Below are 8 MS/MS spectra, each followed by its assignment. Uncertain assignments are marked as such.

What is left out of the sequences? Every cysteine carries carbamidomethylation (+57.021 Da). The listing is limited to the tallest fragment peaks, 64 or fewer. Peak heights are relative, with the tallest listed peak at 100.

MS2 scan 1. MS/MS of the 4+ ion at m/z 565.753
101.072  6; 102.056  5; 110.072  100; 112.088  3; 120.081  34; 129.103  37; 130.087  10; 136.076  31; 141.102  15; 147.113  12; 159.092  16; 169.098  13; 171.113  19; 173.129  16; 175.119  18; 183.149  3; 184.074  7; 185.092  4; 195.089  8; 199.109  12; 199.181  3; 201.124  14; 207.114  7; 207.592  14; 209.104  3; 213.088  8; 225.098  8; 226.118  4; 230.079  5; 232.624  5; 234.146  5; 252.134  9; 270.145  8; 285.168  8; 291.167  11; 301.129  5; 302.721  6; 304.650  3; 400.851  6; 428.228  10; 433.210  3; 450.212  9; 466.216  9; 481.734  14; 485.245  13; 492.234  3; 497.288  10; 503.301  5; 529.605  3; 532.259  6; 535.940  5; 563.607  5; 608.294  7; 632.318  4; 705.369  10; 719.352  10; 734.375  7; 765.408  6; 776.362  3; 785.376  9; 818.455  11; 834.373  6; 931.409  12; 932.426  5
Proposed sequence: TPAWHS[Phospho]GSRTPAPDSFGHGSK (confidence 45%); else TPAWHSGS[Phospho]RTPAPDSFGHGSK (confidence 30%); else TPAWHSGSRT[Phospho]PAPDSFGHGSK (confidence 25%)
Interpreted peaks, taking the likeliest candidate:
101.072  6 (unknown); 102.056  5 (unknown); 110.072  100 (imm H); 112.088  3 (imm R-NH3); 120.081  34 (imm F); 129.103  37 (y1-H2O); 130.087  10 (y1-NH3); 136.076  31 (unknown); 141.102  15 (internal PA-CO); 147.113  12 (y1); 159.092  16 (imm W); 169.098  13 (internal PA); 171.113  19 (a2); 173.129  16 (unknown); 175.119  18 (unknown); 183.149  3 (unknown); 184.074  7 (unknown); 185.092  4 (internal PD-CO); 195.089  8 (internal GH); 199.109  12 (b2); 199.181  3 (unknown); 201.124  14 (unknown); 207.114  7 (unknown); 207.592  14 (unknown); 209.104  3 (unknown); 213.088  8 (internal PD); 225.098  8 (unknown); 226.118  4 (unknown); 230.079  5 (unknown); 232.624  5 (unknown); 234.146  5 (y2); 252.134  9 (b3-H2O); 270.145  8 (b3); 285.168  8 (unknown); 291.167  11 (y3); 301.129  5 (unknown); 302.721  6 (unknown); 304.650  3 (unknown); 400.851  6 (unknown); 428.228  10 (y4); 433.210  3 (unknown); 450.212  9 (unknown); 466.216  9 (y9++); 481.734  14 (b9-H3PO4++); 485.245  13 (y5); 492.234  3 (internal PAWH); 497.288  10 (unknown); 503.301  5 (unknown); 529.605  3 (unknown); 532.259  6 (b10-H3PO4++); 535.940  5 (unknown); 563.607  5 (unknown); 608.294  7 (unknown); 632.318  4 (y6); 705.369  10 (unknown); 719.352  10 (y7); 734.375  7 (unknown); 765.408  6 (unknown); 776.362  3 (unknown); 785.376  9 (y16-H3PO4++); 818.455  11 (unknown); 834.373  6 (y8); 931.409  12 (y9); 932.426  5 (unknown)

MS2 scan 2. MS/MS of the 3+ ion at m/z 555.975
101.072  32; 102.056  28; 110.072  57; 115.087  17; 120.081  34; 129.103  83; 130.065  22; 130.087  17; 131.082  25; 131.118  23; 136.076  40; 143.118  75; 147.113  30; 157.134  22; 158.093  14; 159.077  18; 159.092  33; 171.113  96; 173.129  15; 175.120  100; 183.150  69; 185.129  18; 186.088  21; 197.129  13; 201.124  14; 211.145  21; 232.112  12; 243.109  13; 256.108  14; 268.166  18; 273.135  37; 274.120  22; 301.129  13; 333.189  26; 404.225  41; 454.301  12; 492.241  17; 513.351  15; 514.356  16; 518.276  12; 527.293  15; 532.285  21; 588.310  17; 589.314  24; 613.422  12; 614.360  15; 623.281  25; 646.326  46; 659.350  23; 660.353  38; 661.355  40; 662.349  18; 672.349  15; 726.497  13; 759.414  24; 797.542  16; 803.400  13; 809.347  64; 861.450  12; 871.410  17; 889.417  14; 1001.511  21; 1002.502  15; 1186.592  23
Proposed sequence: AVVPIGQGGQLNQASAR (confidence 99%)
Interpreted peaks:
101.072  32 (imm Q); 102.056  28 (unknown); 110.072  57 (unknown); 115.087  17 (unknown); 120.081  34 (unknown); 129.103  83 (unknown); 130.065  22 (unknown); 130.087  17 (unknown); 131.082  25 (unknown); 131.118  23 (unknown); 136.076  40 (unknown); 143.118  75 (a2); 147.113  30 (unknown); 157.134  22 (unknown); 158.093  14 (y1-NH3); 159.077  18 (unknown); 159.092  33 (unknown); 171.113  96 (b2); 173.129  15 (unknown); 175.120  100 (y1); 183.150  69 (unknown); 185.129  18 (unknown); 186.088  21 (unknown); 197.129  13 (unknown); 201.124  14 (unknown); 211.145  21 (unknown); 232.112  12 (unknown); 243.109  13 (internal GQG); 256.108  14 (unknown); 268.166  18 (internal PIG); 273.135  37 (unknown); 274.120  22 (unknown); 301.129  13 (unknown); 333.189  26 (y3); 404.225  41 (y4); 454.301  12 (unknown); 492.241  17 (unknown); 513.351  15 (unknown); 514.356  16 (unknown); 518.276  12 (unknown); 527.293  15 (unknown); 532.285  21 (y5); 588.310  17 (unknown); 589.314  24 (unknown); 613.422  12 (unknown); 614.360  15 (unknown); 623.281  25 (unknown); 646.326  46 (y6); 659.350  23 (unknown); 660.353  38 (unknown); 661.355  40 (unknown); 662.349  18 (unknown); 672.349  15 (unknown); 726.497  13 (unknown); 759.414  24 (y7); 797.542  16 (unknown); 803.400  13 (unknown); 809.347  64 (unknown); 861.450  12 (unknown); 871.410  17 (unknown); 889.417  14 (unknown); 1001.511  21 (y10); 1002.502  15 (unknown); 1186.592  23 (y12)

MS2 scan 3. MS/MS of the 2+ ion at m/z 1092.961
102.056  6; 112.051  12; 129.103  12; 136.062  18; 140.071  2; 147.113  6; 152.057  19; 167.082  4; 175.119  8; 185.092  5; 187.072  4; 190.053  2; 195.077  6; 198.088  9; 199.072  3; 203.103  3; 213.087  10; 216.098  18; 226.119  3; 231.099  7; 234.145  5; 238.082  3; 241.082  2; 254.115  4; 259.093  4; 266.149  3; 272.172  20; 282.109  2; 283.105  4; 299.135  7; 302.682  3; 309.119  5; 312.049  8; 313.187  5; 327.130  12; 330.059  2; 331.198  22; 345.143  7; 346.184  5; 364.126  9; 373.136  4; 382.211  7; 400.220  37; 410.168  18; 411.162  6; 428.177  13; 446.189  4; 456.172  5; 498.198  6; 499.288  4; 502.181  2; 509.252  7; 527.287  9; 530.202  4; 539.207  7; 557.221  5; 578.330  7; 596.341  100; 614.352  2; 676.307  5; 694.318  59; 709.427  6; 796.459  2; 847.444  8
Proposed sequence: ETNTEGGEEENTSIPVS[Phospho]PSK (confidence 98%)
Interpreted peaks:
102.056  6 (a1); 112.051  12 (unknown); 129.103  12 (y1-H2O); 136.062  18 (unknown); 140.071  2 (unknown); 147.113  6 (y1); 152.057  19 (unknown); 167.082  4 (internal PS-H2O); 175.119  8 (unknown); 185.092  5 (internal PS); 187.072  4 (internal EG); 190.053  2 (unknown); 195.077  6 (unknown); 198.088  9 (internal TN-H2O); 199.072  3 (unknown); 203.103  3 (a2); 213.087  10 (b2-H2O); 216.098  18 (internal TN); 226.119  3 (unknown); 231.099  7 (b2); 234.145  5 (y2); 238.082  3 (unknown); 241.082  2 (internal EE-H2O); 254.115  4 (unknown); 259.093  4 (internal EE); 266.149  3 (unknown); 272.172  20 (unknown); 282.109  2 (unknown); 283.105  4 (unknown); 299.135  7 (unknown); 302.682  3 (unknown); 309.119  5 (unknown); 312.049  8 (unknown); 313.187  5 (y3-H2O); 327.130  12 (b3-H2O); 330.059  2 (unknown); 331.198  22 (y3); 345.143  7 (b3); 346.184  5 (unknown); 364.126  9 (internal PVS[Phospho]); 373.136  4 (internal EEN); 382.211  7 (unknown); 400.220  37 (y4-H3PO4); 410.168  18 (unknown); 411.162  6 (unknown); 428.177  13 (b4-H2O); 446.189  4 (b4); 456.172  5 (unknown); 498.198  6 (y4); 499.288  4 (y5-H3PO4); 502.181  2 (internal EEEN); 509.252  7 (unknown); 527.287  9 (unknown); 530.202  4 (unknown); 539.207  7 (unknown); 557.221  5 (b5-H2O); 578.330  7 (unknown); 596.341  100 (y6-H3PO4); 614.352  2 (unknown); 676.307  5 (y6-H2O); 694.318  59 (y6); 709.427  6 (y7-H3PO4); 796.459  2 (y8-H3PO4); 847.444  8 (unknown)

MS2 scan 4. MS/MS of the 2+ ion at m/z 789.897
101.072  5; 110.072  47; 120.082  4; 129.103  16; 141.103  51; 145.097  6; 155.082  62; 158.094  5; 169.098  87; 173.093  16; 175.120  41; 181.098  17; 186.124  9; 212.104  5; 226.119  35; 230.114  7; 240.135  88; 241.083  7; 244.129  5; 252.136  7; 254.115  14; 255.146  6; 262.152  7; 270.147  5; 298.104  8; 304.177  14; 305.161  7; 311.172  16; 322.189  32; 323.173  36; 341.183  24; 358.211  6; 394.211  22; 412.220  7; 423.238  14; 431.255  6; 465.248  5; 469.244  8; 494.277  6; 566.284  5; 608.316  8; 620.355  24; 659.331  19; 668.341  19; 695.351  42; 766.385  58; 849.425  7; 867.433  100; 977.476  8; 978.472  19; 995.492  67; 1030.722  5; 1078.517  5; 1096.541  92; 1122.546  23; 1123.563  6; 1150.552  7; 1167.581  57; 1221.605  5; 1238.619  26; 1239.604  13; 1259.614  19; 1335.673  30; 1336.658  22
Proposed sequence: ATAPAATQTASNATFR (confidence 99%)
Interpreted peaks:
101.072  5 (imm Q); 110.072  47 (unknown); 120.082  4 (imm F); 129.103  16 (unknown); 141.103  51 (internal AP-CO); 145.097  6 (a2); 155.082  62 (b2-H2O); 158.094  5 (y1-NH3); 169.098  87 (internal AP); 173.093  16 (b2); 175.120  41 (y1); 181.098  17 (unknown); 186.124  9 (unknown); 212.104  5 (internal TQ-H2O); 226.119  35 (b3-H2O); 230.114  7 (internal TQ); 240.135  88 (internal APA); 241.083  7 (unknown); 244.129  5 (b3); 252.136  7 (internal TAP-H2O); 254.115  14 (unknown); 255.146  6 (unknown); 262.152  7 (unknown); 270.147  5 (internal TAP); 298.104  8 (unknown); 304.177  14 (y2-H2O); 305.161  7 (y2-NH3); 311.172  16 (internal APAA); 322.189  32 (y2); 323.173  36 (b4-H2O); 341.183  24 (b4); 358.211  6 (unknown); 394.211  22 (b5-H2O); 412.220  7 (b5); 423.238  14 (y3); 431.255  6 (unknown); 465.248  5 (b6-H2O); 469.244  8 (internal PAATQ); 494.277  6 (y4); 566.284  5 (unknown); 608.316  8 (y5); 620.355  24 (unknown); 659.331  19 (y13-H2O++); 668.341  19 (y13++); 695.351  42 (y6); 766.385  58 (y7); 849.425  7 (y8-H2O); 867.433  100 (y8); 977.476  8 (y9-H2O); 978.472  19 (y9-NH3); 995.492  67 (y9); 1030.722  5 (unknown); 1078.517  5 (unknown); 1096.541  92 (y10); 1122.546  23 (unknown); 1123.563  6 (unknown); 1150.552  7 (y11-NH3); 1167.581  57 (y11); 1221.605  5 (y12-NH3); 1238.619  26 (y12); 1239.604  13 (b14-H2O); 1259.614  19 (unknown); 1335.673  30 (y13); 1336.658  22 (unknown)

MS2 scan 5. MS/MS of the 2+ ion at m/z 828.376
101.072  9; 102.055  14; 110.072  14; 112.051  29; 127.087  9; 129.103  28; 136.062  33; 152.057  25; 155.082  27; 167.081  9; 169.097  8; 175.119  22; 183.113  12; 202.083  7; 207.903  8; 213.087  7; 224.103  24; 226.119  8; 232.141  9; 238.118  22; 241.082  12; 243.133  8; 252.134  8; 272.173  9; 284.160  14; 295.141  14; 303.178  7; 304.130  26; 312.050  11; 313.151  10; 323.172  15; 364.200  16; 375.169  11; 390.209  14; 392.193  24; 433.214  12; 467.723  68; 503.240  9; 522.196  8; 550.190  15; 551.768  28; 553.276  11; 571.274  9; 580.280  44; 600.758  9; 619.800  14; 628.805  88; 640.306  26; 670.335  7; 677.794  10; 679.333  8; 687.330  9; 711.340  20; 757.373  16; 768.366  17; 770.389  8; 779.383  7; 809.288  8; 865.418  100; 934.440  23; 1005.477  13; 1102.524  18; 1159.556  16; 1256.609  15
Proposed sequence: ISTPGPAS[Phospho]PGASYSAGR (confidence 99%)
Interpreted peaks:
101.072  9 (unknown); 102.055  14 (unknown); 110.072  14 (unknown); 112.051  29 (unknown); 127.087  9 (internal PG-CO); 129.103  28 (unknown); 136.062  33 (unknown); 152.057  25 (unknown); 155.082  27 (internal PG); 167.081  9 (unknown); 169.097  8 (internal PA); 175.119  22 (y1); 183.113  12 (b2-H2O); 202.083  7 (unknown); 207.903  8 (unknown); 213.087  7 (unknown); 224.103  24 (unknown); 226.119  8 (internal GPA); 232.141  9 (y2); 238.118  22 (unknown); 241.082  12 (unknown); 243.133  8 (unknown); 252.134  8 (internal PGP); 272.173  9 (unknown); 284.160  14 (b3-H2O); 295.141  14 (unknown); 303.178  7 (y3); 304.130  26 (unknown); 312.050  11 (unknown); 313.151  10 (internal PGAS); 323.172  15 (internal PGPA); 364.200  16 (unknown); 375.169  11 (unknown); 390.209  14 (y4); 392.193  24 (unknown); 433.214  12 (y9++); 467.723  68 (y10-H3PO4++); 503.240  9 (y11-H3PO4++); 522.196  8 (unknown); 550.190  15 (unknown); 551.768  28 (y12-H3PO4++); 553.276  11 (y5); 571.274  9 (unknown); 580.280  44 (y13-H3PO4++); 600.758  9 (y12++); 619.800  14 (unknown); 628.805  88 (y14-H3PO4++); 640.306  26 (y6); 670.335  7 (unknown); 677.794  10 (y14++); 679.333  8 (y15-H3PO4++); 687.330  9 (unknown); 711.340  20 (y7); 757.373  16 (unknown); 768.366  17 (y8); 770.389  8 (unknown); 779.383  7 (precursor-H3PO4++); 809.288  8 (unknown); 865.418  100 (y9); 934.440  23 (y10-H3PO4); 1005.477  13 (y11-H3PO4); 1102.524  18 (y12-H3PO4); 1159.556  16 (y13-H3PO4); 1256.609  15 (y14-H3PO4)

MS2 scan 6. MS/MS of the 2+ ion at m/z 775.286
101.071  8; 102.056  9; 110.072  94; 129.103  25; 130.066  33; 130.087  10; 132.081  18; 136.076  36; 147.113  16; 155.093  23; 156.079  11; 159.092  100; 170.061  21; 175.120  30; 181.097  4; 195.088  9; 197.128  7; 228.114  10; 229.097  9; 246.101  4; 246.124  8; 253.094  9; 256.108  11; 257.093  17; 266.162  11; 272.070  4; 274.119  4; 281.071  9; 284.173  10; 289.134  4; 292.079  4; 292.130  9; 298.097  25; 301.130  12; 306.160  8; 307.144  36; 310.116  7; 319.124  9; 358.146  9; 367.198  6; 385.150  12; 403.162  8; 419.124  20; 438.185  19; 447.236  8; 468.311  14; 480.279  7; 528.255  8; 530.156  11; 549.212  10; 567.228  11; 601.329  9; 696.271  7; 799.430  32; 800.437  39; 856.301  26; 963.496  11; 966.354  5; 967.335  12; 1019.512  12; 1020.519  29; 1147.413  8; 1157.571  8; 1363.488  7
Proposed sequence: WSEYQCEEMCK (confidence 90%)
Interpreted peaks:
101.071  8 (imm Q); 102.056  9 (imm E); 110.072  94 (unknown); 129.103  25 (y1-H2O); 130.066  33 (unknown); 130.087  10 (y1-NH3); 132.081  18 (unknown); 136.076  36 (imm Y); 147.113  16 (y1); 155.093  23 (unknown); 156.079  11 (unknown); 159.092  100 (imm W); 170.061  21 (unknown); 175.120  30 (unknown); 181.097  4 (unknown); 195.088  9 (unknown); 197.128  7 (unknown); 228.114  10 (unknown); 229.097  9 (unknown); 246.101  4 (unknown); 246.124  8 (a2); 253.094  9 (unknown); 256.108  11 (b2-H2O); 257.093  17 (unknown); 266.162  11 (unknown); 272.070  4 (unknown); 274.119  4 (b2); 281.071  9 (unknown); 284.173  10 (unknown); 289.134  4 (y2-H2O); 292.079  4 (unknown); 292.130  9 (unknown); 298.097  25 (unknown); 301.130  12 (unknown); 306.160  8 (unknown); 307.144  36 (y2); 310.116  7 (unknown); 319.124  9 (unknown); 358.146  9 (unknown); 367.198  6 (unknown); 385.150  12 (b3-H2O); 403.162  8 (b3); 419.124  20 (internal CEE); 438.185  19 (y3); 447.236  8 (unknown); 468.311  14 (unknown); 480.279  7 (unknown); 528.255  8 (unknown); 530.156  11 (unknown); 549.212  10 (y4-H2O); 567.228  11 (y4); 601.329  9 (unknown); 696.271  7 (y5); 799.430  32 (unknown); 800.437  39 (unknown); 856.301  26 (y6); 963.496  11 (unknown); 966.354  5 (y7-H2O); 967.335  12 (y7-NH3); 1019.512  12 (unknown); 1020.519  29 (unknown); 1147.413  8 (y8); 1157.571  8 (unknown); 1363.488  7 (y10)

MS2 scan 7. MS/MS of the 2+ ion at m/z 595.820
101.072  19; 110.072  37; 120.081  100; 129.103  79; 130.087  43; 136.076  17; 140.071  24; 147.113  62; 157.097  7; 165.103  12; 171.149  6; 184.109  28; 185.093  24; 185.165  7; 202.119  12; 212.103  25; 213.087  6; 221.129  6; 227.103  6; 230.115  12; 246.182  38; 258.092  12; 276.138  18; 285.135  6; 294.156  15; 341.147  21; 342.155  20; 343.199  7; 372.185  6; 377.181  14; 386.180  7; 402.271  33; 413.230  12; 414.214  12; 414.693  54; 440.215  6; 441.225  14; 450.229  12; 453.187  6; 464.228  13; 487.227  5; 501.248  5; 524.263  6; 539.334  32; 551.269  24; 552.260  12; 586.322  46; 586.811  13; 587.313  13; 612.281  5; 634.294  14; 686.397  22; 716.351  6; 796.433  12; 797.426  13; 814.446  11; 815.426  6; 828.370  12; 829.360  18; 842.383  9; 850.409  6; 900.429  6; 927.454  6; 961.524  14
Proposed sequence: QTFQFHGVVK (confidence 99%)
Interpreted peaks:
101.072  19 (a1); 110.072  37 (imm H); 120.081  100 (imm F); 129.103  79 (y1-H2O); 130.087  43 (y1-NH3); 136.076  17 (unknown); 140.071  24 (unknown); 147.113  62 (y1); 157.097  7 (internal GV); 165.103  12 (unknown); 171.149  6 (unknown); 184.109  28 (unknown); 185.093  24 (unknown); 185.165  7 (unknown); 202.119  12 (a2); 212.103  25 (b2-H2O); 213.087  6 (b2-NH3); 221.129  6 (unknown); 227.103  6 (unknown); 230.115  12 (b2); 246.182  38 (y2); 258.092  12 (unknown); 276.138  18 (unknown); 285.135  6 (internal FH); 294.156  15 (internal HGV); 341.147  21 (unknown); 342.155  20 (internal FHG); 343.199  7 (unknown); 372.185  6 (unknown); 377.181  14 (b3); 386.180  7 (b6-H2O++); 402.271  33 (y4); 413.230  12 (unknown); 414.214  12 (unknown); 414.693  54 (b7-H2O++); 440.215  6 (unknown); 441.225  14 (internal FHGV); 450.229  12 (unknown); 453.187  6 (unknown); 464.228  13 (b8-H2O++); 487.227  5 (b4-H2O); 501.248  5 (unknown); 524.263  6 (unknown); 539.334  32 (y5); 551.269  24 (unknown); 552.260  12 (unknown); 586.322  46 (unknown); 586.811  13 (precursor-H2O++); 587.313  13 (precursor-NH3++); 612.281  5 (unknown); 634.294  14 (b5-H2O); 686.397  22 (y6); 716.351  6 (unknown); 796.433  12 (unknown); 797.426  13 (y7-NH3); 814.446  11 (y7); 815.426  6 (unknown); 828.370  12 (b7-H2O); 829.360  18 (b7-NH3); 842.383  9 (unknown); 850.409  6 (unknown); 900.429  6 (unknown); 927.454  6 (b8-H2O); 961.524  14 (y8)

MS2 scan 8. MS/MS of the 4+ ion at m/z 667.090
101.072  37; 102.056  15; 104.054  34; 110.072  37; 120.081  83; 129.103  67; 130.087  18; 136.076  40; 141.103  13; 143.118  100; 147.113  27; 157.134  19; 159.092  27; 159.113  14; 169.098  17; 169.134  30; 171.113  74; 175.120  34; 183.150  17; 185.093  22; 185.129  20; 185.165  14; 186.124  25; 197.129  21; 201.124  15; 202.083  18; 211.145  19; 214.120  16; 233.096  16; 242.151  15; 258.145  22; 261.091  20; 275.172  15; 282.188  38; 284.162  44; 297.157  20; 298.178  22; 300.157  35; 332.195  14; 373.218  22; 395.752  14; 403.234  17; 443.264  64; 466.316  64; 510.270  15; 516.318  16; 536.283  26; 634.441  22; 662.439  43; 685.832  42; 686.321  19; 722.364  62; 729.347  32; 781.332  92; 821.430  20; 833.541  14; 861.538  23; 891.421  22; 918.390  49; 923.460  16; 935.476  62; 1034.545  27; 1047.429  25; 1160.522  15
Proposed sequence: IRPVPVQALFMDCTHDNEVPAQK (confidence 90%)
Interpreted peaks:
101.072  37 (imm Q); 102.056  15 (imm E); 104.054  34 (imm M); 110.072  37 (imm H); 120.081  83 (imm F); 129.103  67 (y1-H2O); 130.087  18 (y1-NH3); 136.076  40 (unknown); 141.103  13 (unknown); 143.118  100 (unknown); 147.113  27 (y1); 157.134  19 (unknown); 159.092  27 (unknown); 159.113  14 (unknown); 169.098  17 (unknown); 169.134  30 (unknown); 171.113  74 (unknown); 175.120  34 (b3-H2O++); 183.150  17 (unknown); 185.093  22 (unknown); 185.129  20 (unknown); 185.165  14 (unknown); 186.124  25 (unknown); 197.129  21 (unknown); 201.124  15 (unknown); 202.083  18 (unknown); 211.145  19 (unknown); 214.120  16 (unknown); 233.096  16 (unknown); 242.151  15 (unknown); 258.145  22 (y2-NH3); 261.091  20 (unknown); 275.172  15 (y2); 282.188  38 (b5++); 284.162  44 (unknown); 297.157  20 (internal PAQ); 298.178  22 (unknown); 300.157  35 (unknown); 332.195  14 (unknown); 373.218  22 (unknown); 395.752  14 (b7++); 403.234  17 (unknown); 443.264  64 (y4); 466.316  64 (b4); 510.270  15 (unknown); 516.318  16 (unknown); 536.283  26 (unknown); 634.441  22 (a6); 662.439  43 (b6); 685.832  42 (unknown); 686.321  19 (unknown); 722.364  62 (unknown); 729.347  32 (unknown); 781.332  92 (unknown); 821.430  20 (unknown); 833.541  14 (a8); 861.538  23 (b8); 891.421  22 (unknown); 918.390  49 (unknown); 923.460  16 (unknown); 935.476  62 (unknown); 1034.545  27 (unknown); 1047.429  25 (unknown); 1160.522  15 (unknown)

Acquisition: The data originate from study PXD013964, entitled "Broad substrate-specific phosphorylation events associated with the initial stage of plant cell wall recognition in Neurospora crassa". Organism(s): Neurospora crassa. Protease for the digest: trypsin. Measurements were performed with Q Exactive as the instrument.